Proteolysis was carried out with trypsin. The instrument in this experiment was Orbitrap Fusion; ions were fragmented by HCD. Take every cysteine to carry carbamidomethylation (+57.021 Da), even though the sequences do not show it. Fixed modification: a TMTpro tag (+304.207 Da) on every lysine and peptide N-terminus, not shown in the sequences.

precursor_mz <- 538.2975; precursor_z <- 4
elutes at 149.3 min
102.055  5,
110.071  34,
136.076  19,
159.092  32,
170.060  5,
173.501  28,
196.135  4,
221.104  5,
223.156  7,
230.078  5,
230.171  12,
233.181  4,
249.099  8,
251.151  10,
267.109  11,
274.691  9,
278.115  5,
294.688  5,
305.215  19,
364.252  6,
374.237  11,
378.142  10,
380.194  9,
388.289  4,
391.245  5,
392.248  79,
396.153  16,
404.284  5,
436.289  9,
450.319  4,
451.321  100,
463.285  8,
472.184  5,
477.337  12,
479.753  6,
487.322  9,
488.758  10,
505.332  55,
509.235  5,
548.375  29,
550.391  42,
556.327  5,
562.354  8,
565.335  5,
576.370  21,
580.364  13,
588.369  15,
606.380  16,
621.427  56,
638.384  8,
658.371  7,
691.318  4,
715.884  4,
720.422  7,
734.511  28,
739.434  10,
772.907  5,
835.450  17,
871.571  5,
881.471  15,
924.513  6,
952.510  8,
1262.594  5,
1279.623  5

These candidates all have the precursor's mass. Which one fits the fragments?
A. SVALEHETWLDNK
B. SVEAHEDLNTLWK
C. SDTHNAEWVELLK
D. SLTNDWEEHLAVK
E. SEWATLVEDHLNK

(D)
Match counts for b and y ions: 3 for A, 2 for B, 2 for C, 16 for D and 2 for E.

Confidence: 0.99
Peak labels: 451.321 y1 | 550.391 y2 | 621.427 y3 | 734.511 y4 | 871.571 y5 | 436.289 y5 2+ | 565.335 y7 2+ | 658.371 y8 2+ | 715.884 y9 2+ | 772.907 y10 2+ | 392.248 b1 | 505.332 b2 | 606.380 b3 | 720.422 b4 | 835.450 b5 | 1279.623 b8 | 556.327 y7-H2O 2+ | 487.322 b2-H2O | 588.369 b3-H2O | 1262.594 b8-NH3 | 364.252 a1 | 477.337 a2 | 223.156 internal-HL-CO | 230.078 internal-ND | 249.099 internal-EH-H2O | 251.151 internal-HL | 267.109 internal-EH | 378.142 internal-EEH-H2O | 380.194 internal-EHL | 396.153 internal-EEH | 509.235 internal-EEHL | 102.055 imm E | 110.071 imm H | 159.092 imm W | 305.215 whole tag